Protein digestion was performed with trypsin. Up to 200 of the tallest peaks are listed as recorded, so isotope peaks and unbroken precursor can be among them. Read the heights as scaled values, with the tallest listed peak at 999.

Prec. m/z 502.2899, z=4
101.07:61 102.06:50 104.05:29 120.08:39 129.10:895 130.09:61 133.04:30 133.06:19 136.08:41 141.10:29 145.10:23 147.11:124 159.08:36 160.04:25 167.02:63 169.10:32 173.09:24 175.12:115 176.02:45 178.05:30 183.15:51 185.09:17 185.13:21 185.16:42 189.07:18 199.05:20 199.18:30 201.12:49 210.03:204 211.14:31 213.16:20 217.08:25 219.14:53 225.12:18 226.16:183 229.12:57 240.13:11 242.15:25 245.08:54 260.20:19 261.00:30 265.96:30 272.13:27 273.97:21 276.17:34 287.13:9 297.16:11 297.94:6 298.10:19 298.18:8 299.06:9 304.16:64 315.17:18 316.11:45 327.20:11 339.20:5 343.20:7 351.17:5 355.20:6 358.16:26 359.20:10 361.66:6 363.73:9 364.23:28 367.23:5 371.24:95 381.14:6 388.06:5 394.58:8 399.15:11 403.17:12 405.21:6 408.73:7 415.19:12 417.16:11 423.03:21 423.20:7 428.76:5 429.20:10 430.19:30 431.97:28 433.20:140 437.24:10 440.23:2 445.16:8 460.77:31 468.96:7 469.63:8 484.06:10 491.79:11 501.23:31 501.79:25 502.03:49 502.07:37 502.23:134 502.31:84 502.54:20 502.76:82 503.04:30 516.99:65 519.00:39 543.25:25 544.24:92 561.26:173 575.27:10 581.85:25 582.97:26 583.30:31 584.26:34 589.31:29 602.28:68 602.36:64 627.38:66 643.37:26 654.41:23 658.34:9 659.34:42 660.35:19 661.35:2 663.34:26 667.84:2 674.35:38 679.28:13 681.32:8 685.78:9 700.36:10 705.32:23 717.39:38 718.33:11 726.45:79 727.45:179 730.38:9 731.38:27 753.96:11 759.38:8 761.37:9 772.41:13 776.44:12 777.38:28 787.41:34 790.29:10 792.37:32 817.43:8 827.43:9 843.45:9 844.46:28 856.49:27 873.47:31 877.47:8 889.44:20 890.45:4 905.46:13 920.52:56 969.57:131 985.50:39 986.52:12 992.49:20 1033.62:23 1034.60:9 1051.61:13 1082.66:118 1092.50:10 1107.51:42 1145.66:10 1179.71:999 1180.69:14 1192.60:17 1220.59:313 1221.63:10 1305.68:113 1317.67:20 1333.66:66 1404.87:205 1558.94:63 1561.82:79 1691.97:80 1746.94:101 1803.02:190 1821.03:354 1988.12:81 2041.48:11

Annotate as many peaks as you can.
y1 (147.11) | y2 (260.20) | y6 (643.37) | y8 (856.49) | y8(2+) (428.76) | y9 (969.57) | y10 (1082.66) | y11 (1179.71) | y12(2+) (654.41) | y13 (1404.87) | y13(3+) (468.96) | y16 (1691.97) | y17 (1821.03) | b3 (315.17) | b4 (430.19) | b6 (602.28) | b8 (827.43) | b17 (1746.94) | y1-H2O (129.10) | y1-NH3 (130.09) | y11-NH3(2+) (581.85) | y15-H2O (1558.94) | y17-H2O (1803.02) | b2-NH3 (169.10) | b3-H2O (297.16) | b6-H2O (584.26) | b7-H2O (681.32) | b8-H2O(2+) (405.21) | int. TAN (287.13) | int. EDA-H2O (298.10) | int. EDA (316.11) | int. TPK (327.20) | int. EDAT (417.16) | imm(E) (102.06)

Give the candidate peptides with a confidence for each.
GKEDATPKPLLGRPTANLK
ID confidence: confident, 99%
Alternatives: -

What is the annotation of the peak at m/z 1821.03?
At m/z 1821.03 the ion is y17, which denotes the last 17 residues (EDATPKPLLGRPTANLK), charge 1+.

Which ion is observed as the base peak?
It is y11 at m/z 1179.71: the last 11 residues (PLLGRPTANLK), charge 1+.